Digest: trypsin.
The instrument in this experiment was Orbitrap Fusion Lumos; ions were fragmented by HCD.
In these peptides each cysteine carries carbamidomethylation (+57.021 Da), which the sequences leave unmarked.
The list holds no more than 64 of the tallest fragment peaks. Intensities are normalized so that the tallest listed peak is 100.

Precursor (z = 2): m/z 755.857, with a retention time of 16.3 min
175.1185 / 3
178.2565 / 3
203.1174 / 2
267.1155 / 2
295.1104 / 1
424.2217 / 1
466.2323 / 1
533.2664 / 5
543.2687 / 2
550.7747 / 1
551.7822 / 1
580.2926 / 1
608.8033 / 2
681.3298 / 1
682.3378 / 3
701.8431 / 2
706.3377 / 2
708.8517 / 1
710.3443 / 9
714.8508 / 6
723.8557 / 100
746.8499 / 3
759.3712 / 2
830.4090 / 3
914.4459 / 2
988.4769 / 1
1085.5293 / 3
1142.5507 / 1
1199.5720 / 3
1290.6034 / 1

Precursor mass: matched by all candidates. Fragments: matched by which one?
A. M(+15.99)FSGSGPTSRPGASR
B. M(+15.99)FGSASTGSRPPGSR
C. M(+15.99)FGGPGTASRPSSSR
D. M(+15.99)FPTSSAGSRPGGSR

C (M(+15.99)FGGPGTASRPSSSR). Number of matched b and y ions: 4 for A, 5 for B, 8 for C and 5 for D.

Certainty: 0.99
Matched peaks:
175.12	y1
267.12	a2
295.11	b2
424.22	y8 2+
466.23	y9-NH3 2+
533.27	y5
543.27	y11-NH3 2+
551.78	y11 2+
580.29	y12 2+
608.80	y13 2+
682.34	y14 2+
723.86	p-CH4SO 2+
746.85	p-H2O 2+
759.37	y7-NH3
830.41	y8-NH3
914.45	b10-CH4SO
988.48	y10-NH3
1085.53	y11-NH3
1142.55	y12-NH3
1199.57	y13-NH3